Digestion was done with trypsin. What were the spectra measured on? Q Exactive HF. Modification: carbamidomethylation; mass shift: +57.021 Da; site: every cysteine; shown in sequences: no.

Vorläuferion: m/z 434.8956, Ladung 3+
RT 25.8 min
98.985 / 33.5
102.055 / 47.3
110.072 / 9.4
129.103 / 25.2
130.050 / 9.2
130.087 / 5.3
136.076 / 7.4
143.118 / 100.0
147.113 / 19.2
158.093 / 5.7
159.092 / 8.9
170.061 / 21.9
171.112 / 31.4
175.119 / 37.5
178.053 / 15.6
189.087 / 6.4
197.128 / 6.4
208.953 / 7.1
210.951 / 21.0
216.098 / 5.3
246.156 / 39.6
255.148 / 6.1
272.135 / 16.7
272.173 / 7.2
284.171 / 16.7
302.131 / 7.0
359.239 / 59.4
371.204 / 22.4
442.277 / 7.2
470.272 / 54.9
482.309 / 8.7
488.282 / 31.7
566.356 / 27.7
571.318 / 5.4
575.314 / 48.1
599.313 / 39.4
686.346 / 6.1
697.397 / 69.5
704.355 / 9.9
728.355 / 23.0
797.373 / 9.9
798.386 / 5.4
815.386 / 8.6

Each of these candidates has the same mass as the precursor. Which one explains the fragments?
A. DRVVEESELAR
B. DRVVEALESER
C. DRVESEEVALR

Answer: A
Looking at matched b and y ions, we get 12 for A, 6 for B and 4 for C.

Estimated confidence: strong, 90%
Ions assigned:
* 175.12 = y1
* 246.16 = y2
* 359.24 = y3
* 488.28 = y4
* 575.31 = y5
* 704.36 = y6
* 272.14 = b2
* 371.20 = b3
* 470.27 = b4
* 599.31 = b5
* 728.36 = b6
* 815.39 = b7
* 158.09 = y1-NH3
* 686.35 = y6-H2O
* 797.37 = b7-H2O
* 442.28 = a4
* 571.32 = a5
* 102.06 = E immonium